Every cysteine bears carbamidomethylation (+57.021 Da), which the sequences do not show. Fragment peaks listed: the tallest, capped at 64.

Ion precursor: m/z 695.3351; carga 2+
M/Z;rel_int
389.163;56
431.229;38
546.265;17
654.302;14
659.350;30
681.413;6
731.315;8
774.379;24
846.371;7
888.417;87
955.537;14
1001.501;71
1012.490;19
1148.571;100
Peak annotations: y6 (774.379), y7 (888.417), y8 (1001.501), b4 (389.163)
Likeliest peptide: SVDSLNPFM(ox)HAR
Match probability: 75%
Neutral mass: 1388.656 Da

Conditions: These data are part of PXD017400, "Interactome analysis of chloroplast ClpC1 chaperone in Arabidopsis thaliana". Taxonomy: Arabidopsis thaliana. In vivo substrate trapping of the chloroplast chaperone CLPC1 in Arabidopsis thaliana. Rosette leaf extracts from plants expressing STREPII-tagged CLPC1 wild type or a Walker B trap mutant were affinity purified and analysed by gel-slice LC-MS/MS to find enriched interactors. Sample conditions: material: rosette leaf, StrepTactin affinity eluate. The protease here was trypsin. The data come from Q Exactive.